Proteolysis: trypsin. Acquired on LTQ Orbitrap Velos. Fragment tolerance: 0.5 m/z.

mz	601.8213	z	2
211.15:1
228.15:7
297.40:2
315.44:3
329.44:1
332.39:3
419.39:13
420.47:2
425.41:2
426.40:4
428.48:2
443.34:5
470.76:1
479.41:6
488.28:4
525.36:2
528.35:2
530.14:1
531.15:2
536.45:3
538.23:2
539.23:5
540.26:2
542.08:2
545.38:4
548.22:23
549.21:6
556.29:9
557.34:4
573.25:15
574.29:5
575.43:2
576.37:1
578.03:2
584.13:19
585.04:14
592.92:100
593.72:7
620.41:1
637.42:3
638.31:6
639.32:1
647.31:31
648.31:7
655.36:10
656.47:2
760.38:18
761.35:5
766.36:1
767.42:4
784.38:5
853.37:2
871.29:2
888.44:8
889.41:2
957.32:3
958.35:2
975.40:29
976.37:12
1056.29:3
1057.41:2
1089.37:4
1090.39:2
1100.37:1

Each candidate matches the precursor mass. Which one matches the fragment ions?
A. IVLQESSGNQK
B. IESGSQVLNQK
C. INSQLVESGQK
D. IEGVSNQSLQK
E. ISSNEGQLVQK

Choose C, INSQLVESGQK. Matched b and y ions stand at 4 for A, 3 for B, 18 for C, 3 for D and 4 for E.

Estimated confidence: 0.99
Peaks accounted for: 228.15 (b2); 419.39 (y4); 420.47 (y4 isotope); 443.34 (b4); 488.28 (y9++); 531.15 (y5-NH3); 538.23 (b5-H2O); 539.23 (b5-NH3); 540.26 (b5-NH3 isotope); 545.38 (y10++); 548.22 (y5); 549.21 (y5 isotope); 556.29 (b5); 557.34 (b5 isotope); 592.92 (prec-H2O++); 637.42 (b6-H2O); 638.31 (b6-NH3); 639.32 (b6-NH3 isotope); 647.31 (y6); 648.31 (y6 isotope); 655.36 (b6); 656.47 (b6 isotope); 760.38 (y7); 761.35 (y7 isotope); 767.42 (b7-NH3); 784.38 (b7); 888.44 (y8); 889.41 (y8 isotope); 975.40 (y9); 976.37 (y9 isotope)